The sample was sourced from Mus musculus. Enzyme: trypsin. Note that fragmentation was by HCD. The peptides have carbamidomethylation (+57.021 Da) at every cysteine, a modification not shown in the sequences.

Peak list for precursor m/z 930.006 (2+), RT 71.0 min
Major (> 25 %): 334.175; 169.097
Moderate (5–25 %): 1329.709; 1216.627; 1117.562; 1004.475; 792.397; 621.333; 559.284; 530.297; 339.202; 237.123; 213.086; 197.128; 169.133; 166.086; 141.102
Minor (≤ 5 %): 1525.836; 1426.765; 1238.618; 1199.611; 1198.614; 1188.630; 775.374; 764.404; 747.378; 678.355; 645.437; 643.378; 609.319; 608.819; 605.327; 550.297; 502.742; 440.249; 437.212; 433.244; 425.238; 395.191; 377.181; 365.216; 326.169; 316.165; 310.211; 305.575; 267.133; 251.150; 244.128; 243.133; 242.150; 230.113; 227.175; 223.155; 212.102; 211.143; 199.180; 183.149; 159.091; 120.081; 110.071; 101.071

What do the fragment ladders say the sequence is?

Precursor m/z 930.006 at 2+ works out to 1857.997 Da neutral mass.

From a start of water plus a proton (19.018), the y ions read from the C-terminal end:
y1 166.086: +147.068 = F
y2 237.123: +71.037 = A
y3 334.175: +97.052 = P
y4 433.244: +99.069 = V
y5 530.297: +97.053 = P
y6 643.378: +113.081 = L/I
Going from the last y ion to the whole peptide (MH+): 1215.63 = a gap of unknown composition

b ladder (N-terminus first), start = proton (1.007):
b2 251.150: +250.143 = a gap, perhaps H + L/I
b(n) 437.212: +186.062 = a gap, perhaps W, or A + D, or E + G
b(n) 550.297: +113.085 = L/I
b(n) 621.333: +71.036 = A
b(n) 678.355: +57.022 = G
b(n) 792.397: +114.042 = N
b(n) 1004.475: +212.078 = a gap, perhaps D + P
b(n) 1117.562: +113.087 = L/I
b(n) 1216.627: +99.065 = V
b(n) 1329.709: +113.082 = L/I
b(n) 1426.765: +97.056 = P
b(n) 1525.836: +99.071 = V
What remains between the final b ion and the whole peptide (MH+, less water)? 315.16 = a gap of unknown composition

So far the sequence reads <gap 250.143><gap 186.062>LAGN<gap 212.078>LVLPVPAF, with masses in place of the unread parts. Each L may be isoleucine.

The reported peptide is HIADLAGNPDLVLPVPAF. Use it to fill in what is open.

250.143 Da is HI, whose residues add up to 250.143.
186.062 Da is AD, whose residues add up to 186.064.
212.078 Da is PD, whose residues add up to 212.080.
Its calculated mass is 1857.999 Da, and the precursor gives 1857.997.

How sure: 0.99
Annotated peaks: Imm-H (110.07), Imm-F (120.08), internal PA-CO (141.10), y1 (166.09), internal PA (169.10), internal PV-CO (169.13), internal LP-CO (183.15), internal PV (197.13), internal LP (211.14), internal NP (212.10), internal PD (213.09), a2 (223.16), y2 (237.12), internal LAG (242.15), b2 (251.15), internal VLP (310.21), y3-H2O (316.17), internal PDL (326.17), y3 (334.18), internal PVPA (365.22), internal PDLV (425.24), y4 (433.24), b4 (437.21), b10++ (502.74), y5 (530.30), b5 (550.30), b11++ (559.28), b12++ (608.82), b12++ iso1 (609.32), b6 (621.33), y6 (643.38), b7 (678.36), a8 (764.40), b8-NH3 (775.37), b8 (792.40), b10 (1004.48), b11 (1117.56), a12 (1188.63), b12-H2O (1198.61), b12-NH3 (1199.61), b12 (1216.63), b13 (1329.71), b14 (1426.77), b15 (1525.84)